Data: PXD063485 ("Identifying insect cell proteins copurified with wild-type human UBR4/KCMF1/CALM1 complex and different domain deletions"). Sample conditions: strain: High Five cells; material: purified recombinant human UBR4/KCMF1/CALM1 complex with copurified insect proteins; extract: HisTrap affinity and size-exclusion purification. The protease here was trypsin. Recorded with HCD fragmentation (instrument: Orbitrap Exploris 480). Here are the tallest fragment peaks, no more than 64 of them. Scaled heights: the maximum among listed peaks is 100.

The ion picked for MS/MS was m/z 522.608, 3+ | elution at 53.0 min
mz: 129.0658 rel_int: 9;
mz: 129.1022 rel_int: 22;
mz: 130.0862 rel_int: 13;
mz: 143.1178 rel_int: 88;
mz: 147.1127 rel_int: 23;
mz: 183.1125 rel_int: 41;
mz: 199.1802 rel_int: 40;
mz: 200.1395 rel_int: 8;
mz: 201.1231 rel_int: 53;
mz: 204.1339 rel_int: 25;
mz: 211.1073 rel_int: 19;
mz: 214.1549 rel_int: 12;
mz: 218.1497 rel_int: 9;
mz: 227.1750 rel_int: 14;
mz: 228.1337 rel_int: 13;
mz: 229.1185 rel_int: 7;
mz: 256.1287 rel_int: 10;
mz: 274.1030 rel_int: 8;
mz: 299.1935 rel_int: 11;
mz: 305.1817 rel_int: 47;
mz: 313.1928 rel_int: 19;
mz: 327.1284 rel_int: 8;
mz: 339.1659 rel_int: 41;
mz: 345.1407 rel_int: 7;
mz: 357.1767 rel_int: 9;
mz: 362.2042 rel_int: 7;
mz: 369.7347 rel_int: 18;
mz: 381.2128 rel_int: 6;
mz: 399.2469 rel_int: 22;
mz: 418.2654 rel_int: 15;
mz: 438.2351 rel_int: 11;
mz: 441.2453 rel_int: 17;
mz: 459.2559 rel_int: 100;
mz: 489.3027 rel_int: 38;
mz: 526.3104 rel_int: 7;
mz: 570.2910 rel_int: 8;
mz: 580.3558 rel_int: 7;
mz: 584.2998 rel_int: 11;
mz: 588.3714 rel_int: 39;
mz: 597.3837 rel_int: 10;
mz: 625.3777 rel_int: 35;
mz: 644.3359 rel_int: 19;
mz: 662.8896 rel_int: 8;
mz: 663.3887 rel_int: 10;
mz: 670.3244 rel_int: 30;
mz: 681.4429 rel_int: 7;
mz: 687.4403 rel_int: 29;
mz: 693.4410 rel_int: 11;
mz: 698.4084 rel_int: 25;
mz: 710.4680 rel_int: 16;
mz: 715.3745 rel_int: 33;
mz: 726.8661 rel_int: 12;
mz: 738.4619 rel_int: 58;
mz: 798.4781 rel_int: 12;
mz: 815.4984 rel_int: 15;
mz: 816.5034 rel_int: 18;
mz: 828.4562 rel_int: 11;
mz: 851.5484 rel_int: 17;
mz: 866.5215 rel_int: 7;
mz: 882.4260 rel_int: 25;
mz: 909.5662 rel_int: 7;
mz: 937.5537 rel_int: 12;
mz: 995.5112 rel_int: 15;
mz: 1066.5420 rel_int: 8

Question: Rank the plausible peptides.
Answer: LLGDTAINC(+57.02)RAYAK 0.99

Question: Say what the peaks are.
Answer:
129.10: y1-H2O
130.09: y1-NH3
147.11: y1
199.18: a2
200.14: y2-H2O
201.12: y2-NH3
218.15: y2
227.18: b2
381.21: y3
584.30: y10^2
670.32: y12^2
726.87: y13^2
882.43: y7
995.51: y8
1066.54: y9

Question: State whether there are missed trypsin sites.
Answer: 1 left uncut: after R10.

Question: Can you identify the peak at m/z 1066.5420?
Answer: The peak at m/z 1066.5420 is assigned to y9, which represents the last 9 residues (AINCRAYAK), charge 1+.

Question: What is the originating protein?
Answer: Serine/threonine-protein kinase TOR (LOC113507623, A0A7E5WZH8), residues 1323 to 1336.